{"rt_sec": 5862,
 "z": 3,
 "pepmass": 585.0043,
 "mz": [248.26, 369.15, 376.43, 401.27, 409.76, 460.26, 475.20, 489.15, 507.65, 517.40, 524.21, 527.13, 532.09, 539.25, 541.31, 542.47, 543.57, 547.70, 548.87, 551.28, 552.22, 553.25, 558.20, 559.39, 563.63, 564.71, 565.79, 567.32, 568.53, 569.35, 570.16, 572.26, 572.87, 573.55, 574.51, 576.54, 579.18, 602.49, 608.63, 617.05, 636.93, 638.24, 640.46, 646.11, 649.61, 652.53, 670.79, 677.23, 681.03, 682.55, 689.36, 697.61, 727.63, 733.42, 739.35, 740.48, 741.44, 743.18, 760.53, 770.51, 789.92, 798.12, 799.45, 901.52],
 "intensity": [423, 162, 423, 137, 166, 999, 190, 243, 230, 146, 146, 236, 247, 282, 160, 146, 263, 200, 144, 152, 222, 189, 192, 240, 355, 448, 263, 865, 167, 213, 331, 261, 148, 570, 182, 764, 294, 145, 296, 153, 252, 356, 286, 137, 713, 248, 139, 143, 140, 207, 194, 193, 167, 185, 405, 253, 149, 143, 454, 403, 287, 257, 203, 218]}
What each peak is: y3 at 369.15 | y4 at 539.25 | y5 at 652.53 | y6 at 739.35 | b5 at 770.51 | b6 at 901.52 | b8++ at 551.28 | b12++ at 789.92 | precursor-H2O+++ at 579.18 | y6 isotope at 740.48
Best candidate: [TMT6plex]-ALELNMLSLK[Acetyl]GHR, probability 0.90
Monoisotopic mass: 1751.9919 Da
Share of listed intensity explained: 15%
Cleavages seen: 7 of 12
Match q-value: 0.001
From protein: Phosphoserine aminotransferase (PSAT1, Q9Y617)
Residues: 324-336

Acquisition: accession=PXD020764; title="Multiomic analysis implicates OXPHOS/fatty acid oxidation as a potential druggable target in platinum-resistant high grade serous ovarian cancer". The sample under study is from Homo sapiens. Sample conditions: material: cells; health: high grade serous ovarian cancer; extract: acetyl-lysine peptide enrichment (acetylome); multiplexed conditions: cell line pairs (platinum-sensitive and resistant), carboplatin 8 h, 24 h or vehicle, plus bridge channel. Proteins were cut into peptides with trypsin. Acquired on Orbitrap Fusion with CID. Fragment masses are of low resolution, good to about 0.5 m/z.